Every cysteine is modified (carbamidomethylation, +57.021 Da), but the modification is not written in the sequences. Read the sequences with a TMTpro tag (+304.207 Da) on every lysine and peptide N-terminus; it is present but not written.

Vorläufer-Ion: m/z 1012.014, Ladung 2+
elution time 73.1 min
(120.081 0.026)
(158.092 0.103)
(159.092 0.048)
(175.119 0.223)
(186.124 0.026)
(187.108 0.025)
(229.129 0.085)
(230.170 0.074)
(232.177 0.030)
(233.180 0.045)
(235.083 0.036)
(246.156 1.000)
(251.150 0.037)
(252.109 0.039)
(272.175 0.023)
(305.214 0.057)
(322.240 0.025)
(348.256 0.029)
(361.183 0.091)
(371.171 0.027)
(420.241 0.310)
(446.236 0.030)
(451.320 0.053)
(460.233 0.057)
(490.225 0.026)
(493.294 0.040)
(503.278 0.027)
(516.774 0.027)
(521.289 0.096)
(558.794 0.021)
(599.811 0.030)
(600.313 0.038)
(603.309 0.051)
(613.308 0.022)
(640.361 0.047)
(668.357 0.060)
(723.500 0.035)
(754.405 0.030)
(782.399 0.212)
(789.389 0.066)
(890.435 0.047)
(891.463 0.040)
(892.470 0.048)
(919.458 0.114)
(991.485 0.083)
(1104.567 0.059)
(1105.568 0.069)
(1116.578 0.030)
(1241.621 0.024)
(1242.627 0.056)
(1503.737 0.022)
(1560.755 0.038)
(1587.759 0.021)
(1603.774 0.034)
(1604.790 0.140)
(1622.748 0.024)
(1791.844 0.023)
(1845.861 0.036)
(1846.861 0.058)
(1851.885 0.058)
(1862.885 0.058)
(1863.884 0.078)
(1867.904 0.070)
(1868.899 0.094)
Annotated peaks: y1 = 175.119 | y2 = 246.156 | y3 = 361.183 | y4 = 490.225 | y5 = 603.309 | y6 = 789.389 | y7 = 890.435 | y8 = 991.485 | y9 = 1104.567 | y10 = 1241.621 | y13 = 1603.774 | b1 = 420.241 | b2 = 521.289 | b3 = 668.357 | b4 = 782.399 | b5 = 919.458 | y1-NH3 = 158.092 | y2-NH3 = 229.129 | b2-H2O = 503.278 | a2 = 493.294 | a3 = 640.361 | a4 = 754.405 | a5 = 891.463 | int. HL = 251.150 | int. NH = 252.109 | F immonium = 120.081 | W immonium = 159.092 | whole tag = 305.214 | y9 isotope = 1105.568
First choice: DTFNHLTTWLEDAR, very strong, 99%
Modified residues: only the fixed ones
Calculated mass: 2022.0131 Da
Intensity explained: 68%
Cleavages seen: 13 of 13
Order not fixed by the main ion series: none

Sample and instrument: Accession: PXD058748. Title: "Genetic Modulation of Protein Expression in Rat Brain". The biological source of the sample is Rattus norvegicus. Recorded for this sample: material: whole brain. The digesting enzyme was trypsin. Instrument: Orbitrap Fusion (fragmentation by HCD).